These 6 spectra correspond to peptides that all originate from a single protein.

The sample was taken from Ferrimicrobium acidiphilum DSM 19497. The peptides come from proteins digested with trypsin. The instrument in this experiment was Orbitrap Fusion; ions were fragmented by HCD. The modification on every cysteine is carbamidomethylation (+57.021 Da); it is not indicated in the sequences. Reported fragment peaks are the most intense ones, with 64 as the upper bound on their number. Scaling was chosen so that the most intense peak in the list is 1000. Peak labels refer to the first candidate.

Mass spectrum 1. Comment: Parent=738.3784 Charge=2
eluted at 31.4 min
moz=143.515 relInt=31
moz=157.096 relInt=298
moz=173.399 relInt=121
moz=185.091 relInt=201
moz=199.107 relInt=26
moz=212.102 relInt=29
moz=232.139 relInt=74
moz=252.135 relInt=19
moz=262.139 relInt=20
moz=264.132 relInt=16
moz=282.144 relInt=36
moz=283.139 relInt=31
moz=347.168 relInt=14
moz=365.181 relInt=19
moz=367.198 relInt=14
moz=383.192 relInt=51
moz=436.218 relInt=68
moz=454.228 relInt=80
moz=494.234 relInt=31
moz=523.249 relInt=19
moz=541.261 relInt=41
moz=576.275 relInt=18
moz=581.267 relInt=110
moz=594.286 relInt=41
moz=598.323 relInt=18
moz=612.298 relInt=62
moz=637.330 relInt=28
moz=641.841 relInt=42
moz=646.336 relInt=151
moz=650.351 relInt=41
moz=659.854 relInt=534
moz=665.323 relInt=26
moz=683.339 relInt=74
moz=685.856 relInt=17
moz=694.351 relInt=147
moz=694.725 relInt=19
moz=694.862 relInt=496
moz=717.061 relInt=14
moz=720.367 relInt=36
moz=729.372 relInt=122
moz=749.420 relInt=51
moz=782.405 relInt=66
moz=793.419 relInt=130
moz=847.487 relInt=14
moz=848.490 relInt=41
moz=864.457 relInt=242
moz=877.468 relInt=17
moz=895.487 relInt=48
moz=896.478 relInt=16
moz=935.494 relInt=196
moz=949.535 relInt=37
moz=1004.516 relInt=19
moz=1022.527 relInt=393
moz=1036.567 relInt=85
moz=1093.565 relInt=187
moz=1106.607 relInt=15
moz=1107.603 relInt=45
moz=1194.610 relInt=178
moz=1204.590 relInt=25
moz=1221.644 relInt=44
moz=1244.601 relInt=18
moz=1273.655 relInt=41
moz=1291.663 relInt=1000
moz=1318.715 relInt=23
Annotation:
232.139: y2
347.168: y3
494.234: y4
581.267: y5
694.351: y6
793.419: y7
864.457: y8
935.494: y9
1022.527: y10
1093.565: y11
1194.610: y12
1291.663: y13
646.336: y13²⁺
694.862: y14²⁺
185.091: b2
282.144: b3
383.192: b4
454.228: b5
541.261: b6
612.298: b7
683.339: b8
782.405: b9
895.487: b10
1004.516: y10-H2O
1273.655: y13-H2O
637.330: y13-H2O²⁺
685.856: y14-H2O²⁺
264.132: b3-H2O
365.181: b4-H2O
436.218: b5-H2O
523.249: b6-H2O
594.286: b7-H2O
665.323: b8-H2O
157.096: a2
729.372: precursor-H2O²⁺
199.107: PT internal
367.198: PPTA internal
Candidate peptides:
1. SPPTASAAVLSFDGR [99%]

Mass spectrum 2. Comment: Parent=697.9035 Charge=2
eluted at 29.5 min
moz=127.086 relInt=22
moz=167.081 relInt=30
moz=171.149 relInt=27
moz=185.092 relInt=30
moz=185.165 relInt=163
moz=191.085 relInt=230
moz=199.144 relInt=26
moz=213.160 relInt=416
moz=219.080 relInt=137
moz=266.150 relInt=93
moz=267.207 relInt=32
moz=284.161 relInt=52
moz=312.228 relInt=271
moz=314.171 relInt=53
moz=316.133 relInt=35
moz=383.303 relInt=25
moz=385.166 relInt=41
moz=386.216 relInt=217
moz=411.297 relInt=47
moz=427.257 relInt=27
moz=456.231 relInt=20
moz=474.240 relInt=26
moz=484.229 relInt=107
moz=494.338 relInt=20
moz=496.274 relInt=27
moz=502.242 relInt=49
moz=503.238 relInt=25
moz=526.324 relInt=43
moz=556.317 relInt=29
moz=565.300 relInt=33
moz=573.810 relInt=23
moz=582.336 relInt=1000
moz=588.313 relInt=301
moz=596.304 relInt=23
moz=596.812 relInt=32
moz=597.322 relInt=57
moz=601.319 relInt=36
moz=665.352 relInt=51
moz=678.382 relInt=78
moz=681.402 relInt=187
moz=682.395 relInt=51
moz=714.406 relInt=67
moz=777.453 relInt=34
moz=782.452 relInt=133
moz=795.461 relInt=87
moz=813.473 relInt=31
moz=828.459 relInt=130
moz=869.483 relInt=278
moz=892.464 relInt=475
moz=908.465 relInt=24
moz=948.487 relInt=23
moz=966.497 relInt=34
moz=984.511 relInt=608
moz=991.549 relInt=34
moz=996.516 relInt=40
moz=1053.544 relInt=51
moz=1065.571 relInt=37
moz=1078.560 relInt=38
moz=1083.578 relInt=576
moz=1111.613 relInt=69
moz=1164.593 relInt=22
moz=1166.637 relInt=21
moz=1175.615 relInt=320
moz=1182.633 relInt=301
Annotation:
386.216: y3
582.336: y5
681.402: y6
782.452: y7
869.483: y8
984.511: y9
1083.578: y10
213.160: b2
312.228: b3
411.297: b4
526.324: b5
714.406: b7
813.473: b8
966.497: y9-H2O
1065.571: y10-H2O
795.461: b8-H2O
185.165: a2
383.303: a4
171.149: VV-CO internal
199.144: VV internal
314.171: VVD internal
427.257: LVVD internal
Candidate peptides:
1. VLVVDSTVPVPNR [99%]
Another precursor seems to contribute: LVEGPAFAYAQTK (2+), giving b5 496.274, b9 948.487, y9 996.516, y10 1053.544

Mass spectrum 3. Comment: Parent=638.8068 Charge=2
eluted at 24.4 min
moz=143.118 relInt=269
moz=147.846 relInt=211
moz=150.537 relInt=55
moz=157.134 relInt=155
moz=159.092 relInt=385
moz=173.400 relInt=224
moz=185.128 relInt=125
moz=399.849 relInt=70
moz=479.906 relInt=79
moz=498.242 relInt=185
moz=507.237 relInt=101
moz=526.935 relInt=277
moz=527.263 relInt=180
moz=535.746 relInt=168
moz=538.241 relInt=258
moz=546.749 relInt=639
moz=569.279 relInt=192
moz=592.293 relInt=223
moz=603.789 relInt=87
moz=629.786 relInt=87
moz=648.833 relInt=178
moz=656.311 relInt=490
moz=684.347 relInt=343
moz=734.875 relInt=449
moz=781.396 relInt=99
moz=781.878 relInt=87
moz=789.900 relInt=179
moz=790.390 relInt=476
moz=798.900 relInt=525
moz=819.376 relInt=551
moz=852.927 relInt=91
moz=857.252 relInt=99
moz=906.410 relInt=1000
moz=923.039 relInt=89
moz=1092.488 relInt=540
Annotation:
498.242: y4
569.279: y5
656.311: y6
819.376: y7
906.410: y8
1092.488: y9
546.749: y9²⁺
185.128: b2
157.134: a2
159.092: immonium W
Candidate peptides:
1. ALWSYSAGHER [99%]

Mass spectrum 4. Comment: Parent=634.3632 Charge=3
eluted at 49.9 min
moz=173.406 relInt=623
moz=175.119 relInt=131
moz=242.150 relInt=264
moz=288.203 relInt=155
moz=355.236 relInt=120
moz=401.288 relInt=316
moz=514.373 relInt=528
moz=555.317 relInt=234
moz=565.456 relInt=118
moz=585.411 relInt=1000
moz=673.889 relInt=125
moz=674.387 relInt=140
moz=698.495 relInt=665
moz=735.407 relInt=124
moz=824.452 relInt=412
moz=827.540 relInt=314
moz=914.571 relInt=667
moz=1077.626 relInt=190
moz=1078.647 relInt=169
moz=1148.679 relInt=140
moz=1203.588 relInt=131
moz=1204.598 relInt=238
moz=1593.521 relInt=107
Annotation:
175.119: y1
288.203: y2
401.288: y3
514.373: y4
585.411: y5
698.495: y6
827.540: y7
914.571: y8
1077.626: y9
1148.679: y10
673.889: y12²⁺
242.150: b2
355.236: b3
555.317: b5
824.452: b8
1203.588: b11
735.407: b7-H2O
674.387: y12²⁺ 13C
Candidate peptides:
1. LQLAEPTAYSELALLLR [99%]

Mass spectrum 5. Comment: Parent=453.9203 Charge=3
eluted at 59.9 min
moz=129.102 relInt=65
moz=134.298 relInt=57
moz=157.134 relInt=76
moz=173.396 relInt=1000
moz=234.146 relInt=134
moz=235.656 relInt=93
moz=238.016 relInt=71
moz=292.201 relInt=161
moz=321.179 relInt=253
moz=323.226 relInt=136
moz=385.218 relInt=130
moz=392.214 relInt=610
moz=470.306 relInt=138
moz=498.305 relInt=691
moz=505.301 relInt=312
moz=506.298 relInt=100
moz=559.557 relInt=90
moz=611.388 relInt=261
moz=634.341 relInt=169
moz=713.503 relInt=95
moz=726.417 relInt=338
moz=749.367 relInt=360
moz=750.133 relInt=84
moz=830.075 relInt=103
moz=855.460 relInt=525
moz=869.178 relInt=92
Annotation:
234.146: y2
321.179: y3
392.214: y4
505.301: y5
634.341: y6
749.367: y7
385.218: b3
498.305: b4
611.388: b5
726.417: b6
855.460: b7
129.102: y1-H2O
Candidate peptides:
1. LRDLLDELASSK [99%]

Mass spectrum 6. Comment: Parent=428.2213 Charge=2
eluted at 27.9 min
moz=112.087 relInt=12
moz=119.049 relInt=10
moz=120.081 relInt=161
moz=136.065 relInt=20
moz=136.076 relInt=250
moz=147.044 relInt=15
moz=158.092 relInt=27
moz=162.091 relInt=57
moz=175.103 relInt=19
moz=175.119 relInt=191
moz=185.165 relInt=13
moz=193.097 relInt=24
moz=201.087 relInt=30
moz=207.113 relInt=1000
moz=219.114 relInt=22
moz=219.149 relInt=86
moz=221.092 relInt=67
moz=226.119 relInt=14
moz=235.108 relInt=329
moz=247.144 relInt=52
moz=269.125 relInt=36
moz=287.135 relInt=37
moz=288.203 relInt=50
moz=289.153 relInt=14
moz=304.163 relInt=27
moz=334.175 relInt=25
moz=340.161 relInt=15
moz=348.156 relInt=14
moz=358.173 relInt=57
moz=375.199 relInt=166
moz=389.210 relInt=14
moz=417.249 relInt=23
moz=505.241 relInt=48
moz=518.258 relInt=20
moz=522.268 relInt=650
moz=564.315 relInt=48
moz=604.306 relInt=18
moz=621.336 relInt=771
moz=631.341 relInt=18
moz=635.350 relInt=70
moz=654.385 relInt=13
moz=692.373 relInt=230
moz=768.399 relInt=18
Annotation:
175.119: y1
304.163: y2
375.199: y3
522.268: y4
621.336: y5
768.399: y6
235.108: b2
334.175: b3
158.092: y1-NH3
287.135: y2-NH3
358.173: y3-NH3
505.241: y4-NH3
604.306: y5-NH3
207.113: a2
201.087: AE internal
219.114: FA internal
219.149: FV-CO internal
247.144: FV internal
348.156: FAE internal
112.087: immonium R-NH3
120.081: immonium F
Candidate peptides:
1. SFVFAER [99%]

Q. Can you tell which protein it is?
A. N-acetylglucosaminyl-diphospho-decaprenol L-rhamnosyltransferase (wbbL3, A0A0D8FVD5).

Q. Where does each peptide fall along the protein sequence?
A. SFVFAER (23-29), LRDLLDELASSK (70-81), LQLAEPTAYSELALLLR (98-114), VLVVDSTVPVPNR (401-413), SPPTASAAVLSFDGR (578-592), ALWSYSAGHER (747-757).

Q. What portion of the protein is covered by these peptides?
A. 75 of 779 residues; coverage 10%.